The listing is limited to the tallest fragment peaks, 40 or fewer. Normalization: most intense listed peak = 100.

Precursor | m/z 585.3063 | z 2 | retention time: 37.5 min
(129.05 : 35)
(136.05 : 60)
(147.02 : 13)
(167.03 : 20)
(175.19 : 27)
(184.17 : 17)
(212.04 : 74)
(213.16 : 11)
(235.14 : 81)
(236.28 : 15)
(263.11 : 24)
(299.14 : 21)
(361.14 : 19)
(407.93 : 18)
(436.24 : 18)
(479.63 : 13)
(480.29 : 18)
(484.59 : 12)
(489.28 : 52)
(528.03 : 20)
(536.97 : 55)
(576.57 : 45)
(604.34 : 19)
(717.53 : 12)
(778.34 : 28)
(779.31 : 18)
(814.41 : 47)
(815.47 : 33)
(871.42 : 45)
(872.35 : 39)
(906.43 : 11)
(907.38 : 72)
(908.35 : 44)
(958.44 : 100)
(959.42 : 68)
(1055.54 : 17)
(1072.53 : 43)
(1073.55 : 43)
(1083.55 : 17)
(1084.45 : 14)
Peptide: PNSGPLDKWR [99%]
Modifications: none | Formula: C52H80N16O15 | Precursor error: -0.7 ppm | Share of listed intensity explained: 53% | Bonds covered: 9 of 9 | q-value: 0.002 | Protein match: Rpl10-prov protein (rpl10.S, Q7ZXK4) | Residues: 201-210 | Protein's organism: Xenopus laevis | Precursor neutral mass: 1168.598 Da | Termini: one end was not made by the enzyme | Residues the ladder does not order: none
Interpreted peaks: 958.44 -> y8, 212.04 -> b2, 959.42 -> y8 isotope, 536.97 -> y9++, 489.28 -> y3, 814.41 -> y6, 871.42 -> y7, 576.57 -> precursor-H2O++, 1072.53 -> y9, 175.19 -> y1, 299.14 -> b3, 604.34 -> y4, 361.14 -> y2, 407.93 -> y6++, 436.24 -> y7++ or b5-NH3, 184.17 -> a2, 1055.54 -> y9-NH3, 479.63 -> y8++, 717.53 -> y5

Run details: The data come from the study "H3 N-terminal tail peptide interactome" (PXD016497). The origin of the sample is Xenopus laevis. Digestion was done with trypsin. Mass spectrometer Orbitrap Fusion, fragmentation HCD. The fragment scans are low resolution (about ±0.5 m/z).